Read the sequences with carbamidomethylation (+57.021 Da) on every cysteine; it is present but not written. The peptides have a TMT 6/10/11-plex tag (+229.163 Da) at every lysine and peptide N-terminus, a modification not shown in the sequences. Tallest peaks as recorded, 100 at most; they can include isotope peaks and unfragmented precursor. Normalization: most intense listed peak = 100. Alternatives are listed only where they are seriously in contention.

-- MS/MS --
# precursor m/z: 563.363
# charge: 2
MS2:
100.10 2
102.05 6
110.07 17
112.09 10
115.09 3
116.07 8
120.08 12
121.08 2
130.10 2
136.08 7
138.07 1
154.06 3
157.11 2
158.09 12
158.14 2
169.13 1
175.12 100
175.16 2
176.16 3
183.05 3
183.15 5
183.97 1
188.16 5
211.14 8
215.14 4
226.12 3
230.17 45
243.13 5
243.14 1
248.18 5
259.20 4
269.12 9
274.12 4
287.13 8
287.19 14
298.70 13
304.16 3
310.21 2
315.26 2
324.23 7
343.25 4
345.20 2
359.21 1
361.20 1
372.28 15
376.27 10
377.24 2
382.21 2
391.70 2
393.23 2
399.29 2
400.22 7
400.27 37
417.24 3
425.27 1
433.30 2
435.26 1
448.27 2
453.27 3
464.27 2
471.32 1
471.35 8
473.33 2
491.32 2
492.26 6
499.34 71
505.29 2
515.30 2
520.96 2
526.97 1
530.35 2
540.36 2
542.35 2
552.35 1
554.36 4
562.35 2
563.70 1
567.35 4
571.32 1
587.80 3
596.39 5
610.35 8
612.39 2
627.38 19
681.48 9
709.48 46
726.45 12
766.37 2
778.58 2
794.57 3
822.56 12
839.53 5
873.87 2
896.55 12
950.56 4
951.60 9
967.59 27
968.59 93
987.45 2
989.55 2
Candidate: GIVPLLER
Reliability: near certain
PTMs: only the fixed ones | Molecular formula: C49[13C]4H93N12[15N]O13 | Theoretical neutral mass: 1124.7120 Da | Intensity explained: 60% | Cleavages seen: 7 of 7 | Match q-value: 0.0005 | Precursor neutral mass: 1124.711 Da | Residues the ladder does not order: none
Assigned peaks:
y1 +R	175.12
y2 +E	304.16
y3 +L	417.24
y5 +PL	627.38
y6 +V	726.45
y7 +I	839.53
b1 +G	287.19
b2 +I	400.27
b3 +V	499.34
b4 +P	596.39
b5 +L	709.48
b6 +L	822.56
b7 +E	951.60
y1-18	157.11
y1-17	158.09
y2-17	287.13
y3-17	400.22
y5-17	610.35
a1	259.20
a2	372.28
a3	471.35
a5	681.48
a6	794.57
prec-18(2+)	554.36
int PL-28	183.15
int PL	211.14
int LE-28	215.14
int LE	243.13
int IVP	310.21
int PLL	324.23
int PLLE	453.27
Imm-E	102.05
Imm-R-17	112.09
intact tag	230.17

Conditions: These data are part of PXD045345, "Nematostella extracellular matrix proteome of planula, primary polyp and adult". The specimen is from Nematostella vectensis. Sample details: material: decellularized mesoglea (extracellular matrix). Cleaved with trypsin. Mass spectrometer used: Q Exactive.